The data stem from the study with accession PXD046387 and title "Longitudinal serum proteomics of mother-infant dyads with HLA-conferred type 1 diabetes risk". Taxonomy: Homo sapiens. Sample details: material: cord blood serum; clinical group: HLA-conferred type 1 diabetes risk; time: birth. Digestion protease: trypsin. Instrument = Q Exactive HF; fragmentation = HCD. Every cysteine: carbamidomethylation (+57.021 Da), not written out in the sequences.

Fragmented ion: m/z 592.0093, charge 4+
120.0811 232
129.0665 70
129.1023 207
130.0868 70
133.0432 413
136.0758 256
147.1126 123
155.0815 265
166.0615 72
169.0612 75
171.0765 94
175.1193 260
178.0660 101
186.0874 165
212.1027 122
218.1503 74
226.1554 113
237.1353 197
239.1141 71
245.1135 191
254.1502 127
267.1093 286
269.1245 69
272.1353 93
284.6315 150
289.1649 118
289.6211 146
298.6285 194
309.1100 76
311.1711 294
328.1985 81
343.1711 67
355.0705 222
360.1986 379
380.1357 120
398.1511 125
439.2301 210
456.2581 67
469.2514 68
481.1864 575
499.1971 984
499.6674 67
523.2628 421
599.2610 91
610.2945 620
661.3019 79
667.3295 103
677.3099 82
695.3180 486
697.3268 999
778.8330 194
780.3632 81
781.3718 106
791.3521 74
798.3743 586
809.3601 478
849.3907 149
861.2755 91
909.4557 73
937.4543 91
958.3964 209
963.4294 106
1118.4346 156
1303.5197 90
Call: HEMTPVNPGVGQCCTSSYANR
Certainty: near certain, 99%
Precursor mass error: +1.5 ppm
Bond coverage: 17 of 20
Protein match: Alpha-fetoprotein (AFP, P02771)
Position in protein: 488-508
Precursor neutral mass: 2364.008 Da
Fragment assignments:
120.0811 232 n/a
129.0665 70 n/a
129.1023 207 n/a
130.0868 70 n/a
133.0432 413 immonium C(cam)
136.0758 256 immonium Y
147.1126 123 n/a
155.0815 265 internal PG
166.0615 72 n/a
169.0612 75 n/a
171.0765 94 n/a
175.1193 260 y1
178.0660 101 n/a
186.0874 165 internal GQ
212.1027 122 internal NP
218.1503 74 n/a
226.1554 113 n/a
237.1353 197 n/a
239.1141 71 a2
245.1135 191 n/a
254.1502 127 internal PGV
267.1093 286 b2
269.1245 69 internal NPG
272.1353 93 y2-17
284.6315 150 n/a
289.1649 118 y2
289.6211 146 b5-18(2+)
298.6285 194 b5(2+)
309.1100 76 n/a
311.1711 294 internal PVN
328.1985 81 n/a
343.1711 67 y3-17
355.0705 222 n/a
360.1986 379 y3
380.1357 120 b3-18
398.1511 125 b3
439.2301 210 internal PGVGQ
456.2581 67 n/a
469.2514 68 n/a
481.1864 575 b4-18
499.1971 984 b4
499.6674 67 n/a
523.2628 421 y4
599.2610 91 internal PGVGQC
610.2945 620 y5
661.3019 79 n/a
667.3295 103 n/a
677.3099 82 b6-18
695.3180 486 b6
697.3268 999 y6
778.8330 194 y14(2+)
780.3632 81 y7-18
781.3718 106 a7
791.3521 74 b7-18
798.3743 586 y7
809.3601 478 b7
849.3907 149 n/a
861.2755 91 n/a
909.4557 73 n/a
937.4543 91 n/a
958.3964 209 y8
963.4294 106 b9
1118.4346 156 y9
1303.5197 90 y11